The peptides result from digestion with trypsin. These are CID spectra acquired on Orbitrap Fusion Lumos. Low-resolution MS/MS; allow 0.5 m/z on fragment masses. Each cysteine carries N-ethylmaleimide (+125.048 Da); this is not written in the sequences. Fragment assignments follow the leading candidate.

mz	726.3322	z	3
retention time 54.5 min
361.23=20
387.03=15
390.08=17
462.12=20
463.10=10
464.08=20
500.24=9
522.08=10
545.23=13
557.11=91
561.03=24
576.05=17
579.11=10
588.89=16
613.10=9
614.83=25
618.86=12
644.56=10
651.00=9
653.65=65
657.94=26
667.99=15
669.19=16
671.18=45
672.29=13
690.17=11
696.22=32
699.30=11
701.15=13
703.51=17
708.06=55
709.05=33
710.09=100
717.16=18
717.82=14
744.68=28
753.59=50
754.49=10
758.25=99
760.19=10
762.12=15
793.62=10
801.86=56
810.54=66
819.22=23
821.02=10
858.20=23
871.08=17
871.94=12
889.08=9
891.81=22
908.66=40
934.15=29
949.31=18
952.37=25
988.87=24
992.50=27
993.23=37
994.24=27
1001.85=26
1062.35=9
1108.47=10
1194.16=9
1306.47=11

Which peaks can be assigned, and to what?
b11^2 at 710.09, y7 at 758.25, y5 at 557.11, b13^2 at 810.54, b10^2 at 653.65, b13-H2O^2 at 801.86, b12^2 at 753.59, y6 at 671.18, b15^2 at 908.66, b12-H2O^2 at 744.68, b6 at 657.94, b17^2 or y17-H2O^2 at 1001.85, b16^2 at 952.37, y10^2 at 614.83, y3 at 361.23, b8 at 949.31, b11-H2O^2 at 701.15, y6 isotope at 672.29, b10 at 1306.47, y12^2 at 760.19, b7 at 821.02, y15^2 at 889.08

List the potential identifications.
REDAGEYQCEISNPVSVR - confident, 99%

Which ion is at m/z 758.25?
Peak m/z 758.25 -> y7: the last 7 residues (SNPVSVR), charge 1+.